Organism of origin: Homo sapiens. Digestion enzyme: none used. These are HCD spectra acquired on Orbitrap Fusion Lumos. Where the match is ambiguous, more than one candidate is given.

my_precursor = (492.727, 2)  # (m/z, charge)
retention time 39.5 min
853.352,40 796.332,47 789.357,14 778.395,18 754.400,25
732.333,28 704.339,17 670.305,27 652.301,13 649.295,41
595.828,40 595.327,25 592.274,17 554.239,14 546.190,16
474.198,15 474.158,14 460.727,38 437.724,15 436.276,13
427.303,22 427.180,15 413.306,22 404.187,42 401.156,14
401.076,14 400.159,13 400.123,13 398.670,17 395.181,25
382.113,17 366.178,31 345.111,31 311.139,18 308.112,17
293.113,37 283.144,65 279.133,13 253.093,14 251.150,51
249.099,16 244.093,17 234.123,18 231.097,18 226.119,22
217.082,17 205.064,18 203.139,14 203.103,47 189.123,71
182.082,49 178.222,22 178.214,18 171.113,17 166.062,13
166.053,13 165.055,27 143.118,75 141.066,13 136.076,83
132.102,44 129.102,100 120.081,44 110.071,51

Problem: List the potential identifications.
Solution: LHDPEGM(+15.99)GI
Match confidence: 0.99

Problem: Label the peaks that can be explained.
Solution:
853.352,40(b8) 796.332,47(b7) 789.357,14(b8-CH4SO) 778.395,18(?) 754.400,25(?)
732.333,28(b7-CH4SO) 704.339,17(?) 670.305,27(y7-CH4SO) 652.301,13(?) 649.295,41(b6)
595.828,40(?) 595.327,25(?) 592.274,17(b5) 554.239,14(?) 546.190,16(?)
474.198,15(?) 474.158,14(?) 460.727,38(precursor-CH4SO²⁺) 437.724,15(?) 436.276,13(?)
427.303,22(?) 427.180,15(b8²⁺) 413.306,22(?) 404.187,42(?) 401.156,14(?)
401.076,14(?) 400.159,13(?) 400.123,13(?) 398.670,17(b7²⁺) 395.181,25(?)
382.113,17(?) 366.178,31(b3) 345.111,31(?) 311.139,18(?) 308.112,17(?)
293.113,37(?) 283.144,65(?) 279.133,13(?) 253.093,14(?) 251.150,51(b2)
249.099,16(?) 244.093,17(?) 234.123,18(?) 231.097,18(?) 226.119,22(?)
217.082,17(?) 205.064,18(?) 203.139,14(?) 203.103,47(?) 189.123,71(y2)
182.082,49(?) 178.222,22(?) 178.214,18(?) 171.113,17(y2-H2O) 166.062,13(?)
166.053,13(?) 165.055,27(?) 143.118,75(?) 141.066,13(?) 136.076,83(?)
132.102,44(y1) 129.102,100(?) 120.081,44(?) 110.071,51(Imm-H)